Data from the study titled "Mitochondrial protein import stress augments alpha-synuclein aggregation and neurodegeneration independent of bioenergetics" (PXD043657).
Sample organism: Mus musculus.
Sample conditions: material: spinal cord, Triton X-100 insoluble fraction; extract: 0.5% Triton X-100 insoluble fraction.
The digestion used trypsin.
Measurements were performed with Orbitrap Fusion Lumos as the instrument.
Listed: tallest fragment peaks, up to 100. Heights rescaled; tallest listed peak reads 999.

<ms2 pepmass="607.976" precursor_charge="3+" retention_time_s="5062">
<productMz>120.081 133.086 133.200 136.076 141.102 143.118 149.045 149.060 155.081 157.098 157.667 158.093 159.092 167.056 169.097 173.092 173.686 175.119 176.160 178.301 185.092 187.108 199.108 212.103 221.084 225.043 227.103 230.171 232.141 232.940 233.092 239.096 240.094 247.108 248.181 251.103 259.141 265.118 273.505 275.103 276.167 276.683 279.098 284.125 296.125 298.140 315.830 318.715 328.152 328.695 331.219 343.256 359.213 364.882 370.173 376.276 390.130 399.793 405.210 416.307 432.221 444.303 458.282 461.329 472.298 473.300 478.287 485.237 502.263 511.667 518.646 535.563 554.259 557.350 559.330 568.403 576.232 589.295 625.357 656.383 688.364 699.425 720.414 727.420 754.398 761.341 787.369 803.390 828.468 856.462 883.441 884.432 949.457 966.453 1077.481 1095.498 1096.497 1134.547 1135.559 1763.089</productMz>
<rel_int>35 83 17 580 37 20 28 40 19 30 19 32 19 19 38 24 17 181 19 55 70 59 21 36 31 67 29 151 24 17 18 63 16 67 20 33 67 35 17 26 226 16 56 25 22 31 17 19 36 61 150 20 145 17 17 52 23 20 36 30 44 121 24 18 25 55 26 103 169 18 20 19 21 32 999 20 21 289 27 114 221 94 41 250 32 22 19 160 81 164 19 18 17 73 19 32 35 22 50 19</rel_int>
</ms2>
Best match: [TMT6plex]-TLDPAEYDVSPETR [very high]
Formula: C76[13C]4H125N18[15N]O29 | Monoisotopic mass: 1820.8995 Da | Matched intensity: 72% | Bond coverage: 13 of 13 | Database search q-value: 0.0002 | Source protein: NADH dehydrogenase [ubiquinone] 1 beta subcomplex subunit 4 (Ndufb4, Q9CQC7) | Position in protein: 17-30 | Precursor neutral mass: 1820.906 Da | Stretches of unproven order: none
Peak assignments:
mz,ion
175.12,y1 +R
276.17,y2 +T
405.21,y3 +E
502.26,y4 +P
589.30,y5 +S
688.36,y6 +V
803.39,y7 +D
966.45,y8 +Y
1095.50,y9 +E
331.22,b1 +[TMT6plex]-T
444.30,b2 +L
559.33,b3 +D
656.38,b4 +P
727.42,b5 +A
856.46,b6 +E
1134.55,b8 +YD
158.09,y1-NH3
259.14,y2-NH3
485.24,y4-NH3
1077.48,y9-H2O
416.31,a2
699.43,a5
828.47,a6
141.10,int. PA-CO
157.10,int. SP-CO
169.10,int. PA
185.09,int. SP
187.11,int. VS
199.11,int. PE-CO
227.10,int. PE
251.10,int. YD-CO
279.10,int. YD
284.13,int. DPA
298.14,int. PAE
328.15,int. PET
576.23,int. PAEYD
136.08,immonium Y
230.17,tag ion
1096.50,y9 M+1